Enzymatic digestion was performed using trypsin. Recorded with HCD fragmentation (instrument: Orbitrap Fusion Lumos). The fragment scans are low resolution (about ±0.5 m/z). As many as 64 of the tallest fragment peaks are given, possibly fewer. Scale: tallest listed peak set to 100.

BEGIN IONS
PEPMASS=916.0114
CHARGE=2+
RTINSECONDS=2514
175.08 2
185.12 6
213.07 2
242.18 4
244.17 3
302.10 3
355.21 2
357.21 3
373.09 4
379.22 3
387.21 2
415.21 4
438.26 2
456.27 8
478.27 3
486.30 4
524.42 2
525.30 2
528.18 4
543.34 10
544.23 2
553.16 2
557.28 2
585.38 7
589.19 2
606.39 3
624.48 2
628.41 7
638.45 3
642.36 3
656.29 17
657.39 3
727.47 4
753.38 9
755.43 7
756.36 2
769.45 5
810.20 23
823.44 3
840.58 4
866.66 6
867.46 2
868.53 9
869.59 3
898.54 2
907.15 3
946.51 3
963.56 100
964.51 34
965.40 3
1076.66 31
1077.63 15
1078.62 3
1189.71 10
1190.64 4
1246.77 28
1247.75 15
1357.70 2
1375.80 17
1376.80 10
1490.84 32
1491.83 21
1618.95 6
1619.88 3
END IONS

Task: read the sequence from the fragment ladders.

The precursor at m/z 916.0114, charge 2+, has a neutral mass of 1830.008 Da.

The y ladder begins at 19.018 (water plus a proton) and is read from the C-terminus:
y1 175.08: +156.06 = R
y3 379.22: +204.14 = tentatively F + G, or G + M(+15.99), order unknown
y4 478.27: +99.05 = V
y5 606.39: +128.12 = K/Q
y6 753.38: +146.99 = F
y8 963.56: +210.18 = tentatively L/I + P, order unknown
y9 1076.66: +113.10 = L/I
y10 1189.71: +113.05 = L/I
y11 1246.77: +57.06 = G
y12 1375.80: +129.03 = E
y13 1490.84: +115.04 = D
y14 1618.95: +128.11 = K/Q
From the last y ion up to MH+: 212.07 = tentatively D + P, or L/I + V, order unknown

b series, N-terminal residue first, counted from a proton (1.007):
b2 213.07: +212.06 = tentatively D + P, or L/I + V, order unknown
b4 456.27: +243.20 = tentatively D + K/Q, or E + N, or G + W, or R + S, order unknown
b5 585.38: +129.11 = E
b6 642.36: +56.98 = G
b7 755.43: +113.07 = L/I
b8 868.53: +113.10 = L/I

Sequence with mass gaps: [212.06](K/Q)DEGLL[210.18]F(K/Q)V[204.14]R. Leu and Ile weigh the same, so both are written L.

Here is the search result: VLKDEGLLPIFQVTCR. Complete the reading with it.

VL accounts for the 212.06 gap (calc. 212.152).
PI accounts for the 210.18 gap (calc. 210.137).
TC accounts for the 204.14 gap (calc. 204.057).
Peptide mass: 1830.007 Da (calculated).

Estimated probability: 99%
Fragment matches: 175.08 -> y1 +R | 379.22 -> y3 +TC | 478.27 -> y4 +V | 606.39 -> y5 +Q | 753.38 -> y6 +F | 963.56 -> y8 +PI | 1076.66 -> y9 +L | 1189.71 -> y10 +L | 1246.77 -> y11 +G | 1375.80 -> y12 +E | 1490.84 -> y13 +D | 1618.95 -> y14 +K | 810.20 -> y14++ | 213.07 -> b2 +VL | 456.27 -> b4 +KD | 585.38 -> b5 +E | 642.36 -> b6 +G | 755.43 -> b7 +L | 868.53 -> b8 +L | 946.51 -> y8-NH3 | 1357.70 -> y12-H2O | 438.26 -> b4-H2O | 624.48 -> b6-H2O | 185.12 -> a2 | 727.47 -> a7 | 840.58 -> a8 | 907.15 -> precursor-H2O++ | 756.36 -> b7 isotope | 869.59 -> b8 isotope | 964.51 -> y8 isotope | 1077.63 -> y9 isotope | 1190.64 -> y10 isotope | 1247.75 -> y11 isotope | 1376.80 -> y12 isotope | 1491.83 -> y13 isotope | 1619.88 -> y14 isotope